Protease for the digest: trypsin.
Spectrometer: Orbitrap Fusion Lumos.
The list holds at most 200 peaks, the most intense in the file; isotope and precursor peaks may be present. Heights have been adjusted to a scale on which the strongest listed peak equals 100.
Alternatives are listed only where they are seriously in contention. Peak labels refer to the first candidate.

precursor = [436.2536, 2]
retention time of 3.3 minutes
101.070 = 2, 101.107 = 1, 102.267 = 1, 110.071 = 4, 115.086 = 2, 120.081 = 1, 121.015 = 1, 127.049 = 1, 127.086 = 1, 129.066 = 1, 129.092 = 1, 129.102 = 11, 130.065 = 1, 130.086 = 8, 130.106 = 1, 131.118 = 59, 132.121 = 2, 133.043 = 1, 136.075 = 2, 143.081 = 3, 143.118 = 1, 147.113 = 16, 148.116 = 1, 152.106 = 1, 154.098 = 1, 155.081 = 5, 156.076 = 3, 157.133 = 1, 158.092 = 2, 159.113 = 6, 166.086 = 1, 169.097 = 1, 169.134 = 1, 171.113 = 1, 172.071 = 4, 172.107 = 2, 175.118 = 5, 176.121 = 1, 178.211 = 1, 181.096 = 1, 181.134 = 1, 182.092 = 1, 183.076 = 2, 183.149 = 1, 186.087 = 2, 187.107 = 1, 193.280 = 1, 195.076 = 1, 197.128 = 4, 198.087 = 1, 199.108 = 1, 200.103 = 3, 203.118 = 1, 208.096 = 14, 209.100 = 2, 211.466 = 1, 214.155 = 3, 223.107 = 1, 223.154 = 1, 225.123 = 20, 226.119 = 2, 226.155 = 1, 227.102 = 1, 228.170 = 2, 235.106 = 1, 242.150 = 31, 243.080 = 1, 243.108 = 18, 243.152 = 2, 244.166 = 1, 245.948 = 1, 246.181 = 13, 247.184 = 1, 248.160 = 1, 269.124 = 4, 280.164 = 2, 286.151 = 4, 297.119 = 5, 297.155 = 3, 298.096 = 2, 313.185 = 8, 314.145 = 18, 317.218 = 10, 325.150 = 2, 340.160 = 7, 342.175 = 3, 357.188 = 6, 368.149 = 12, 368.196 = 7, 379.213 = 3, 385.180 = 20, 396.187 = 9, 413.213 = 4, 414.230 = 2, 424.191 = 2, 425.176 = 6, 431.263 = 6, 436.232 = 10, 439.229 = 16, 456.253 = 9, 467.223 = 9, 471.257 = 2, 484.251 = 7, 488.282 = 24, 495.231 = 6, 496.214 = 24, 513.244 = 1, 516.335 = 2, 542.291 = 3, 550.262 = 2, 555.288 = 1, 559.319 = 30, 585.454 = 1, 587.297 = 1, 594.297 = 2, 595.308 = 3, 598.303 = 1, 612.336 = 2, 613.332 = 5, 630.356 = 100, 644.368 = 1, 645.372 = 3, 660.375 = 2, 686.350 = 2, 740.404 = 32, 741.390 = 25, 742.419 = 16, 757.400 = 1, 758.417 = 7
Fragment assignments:
147.113	y1
246.181	y2
317.218	y3
431.263	y4
488.282	y5
559.319	y6
280.164	y6^2
630.356	y7
758.417	y8
242.150	b2
313.185	b3
555.288	b6
129.102	y1-H2O
130.086	y1-NH3
228.170	y2-H2O
414.230	y4-NH3
471.257	y5-NH3
542.291	y6-NH3
613.332	y7-NH3
741.390	y8-NH3
225.123	b2-NH3
214.155	a2
115.086	internal-AA-CO
129.066	internal-AG
143.081	internal-AA
143.118	internal-AV-CO
158.092	internal-NA-CO
171.113	internal-AV
172.071	internal-GN
172.107	internal-QA-CO
186.087	internal-NA
200.103	internal-QA
243.108	internal-AGN
314.145	internal-AAGN
342.175	internal-GNAV
101.070	imm. Q
101.107	imm. K
130.106	y1-H2O isotope
148.116	y1 isotope
243.152	b2 isotope
247.184	y2 isotope
Candidate: LQAAGNAVK
Estimated confidence: firm, 99%
Other possibilities: none
Modifications: none
Calculated monoisotopic mass: 870.4923 Da
Precursor mass error: +0.4 ppm
Intensity explained: 50%
Cleavages seen: 8 of 8
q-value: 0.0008